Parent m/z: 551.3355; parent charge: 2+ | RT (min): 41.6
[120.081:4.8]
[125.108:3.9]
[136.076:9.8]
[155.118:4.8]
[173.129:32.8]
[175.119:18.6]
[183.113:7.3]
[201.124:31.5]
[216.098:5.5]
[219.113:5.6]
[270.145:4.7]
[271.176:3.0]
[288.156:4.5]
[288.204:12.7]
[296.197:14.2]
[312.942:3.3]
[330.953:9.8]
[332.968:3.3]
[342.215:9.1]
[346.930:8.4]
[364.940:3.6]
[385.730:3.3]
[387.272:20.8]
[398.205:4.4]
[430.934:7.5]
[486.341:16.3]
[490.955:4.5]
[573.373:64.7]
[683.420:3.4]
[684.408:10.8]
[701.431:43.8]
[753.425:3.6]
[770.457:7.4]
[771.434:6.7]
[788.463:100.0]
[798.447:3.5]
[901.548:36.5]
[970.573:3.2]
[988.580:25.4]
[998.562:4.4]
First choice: LSLSQSVVLR
Probability correct: 99%
Modified residues: none; Error: +1.0 ppm; Share of listed intensity explained: 85%; Source protein: U6 snRNA phosphodiesterase 1 (USB1, Q9BQ65); Residues: 121-130; Protein's organism: Homo sapiens; Residues whose order the peaks leave open: none
Matched peaks: y1 175.119, y2 288.204, y3 387.272, y4 486.341, y5 573.373, y6 701.431, y7 788.463, y8 901.548, y9 988.580, b2 201.124, y2-NH3 271.176, y6-H2O 683.420, y6-NH3 684.408, y6-H2O²⁺ 342.215, y7-H2O 770.457, y7-NH3 771.434, y7-H2O²⁺ 385.730, y9-H2O 970.573, b2-H2O 183.113, b3-H2O 296.197, a2 173.129, int(SQ) 216.098, int(SLS-H2O) 270.145, int(SLS) 288.156

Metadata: The biological material was derived from Homo sapiens. Acquired with HCD fragmentation.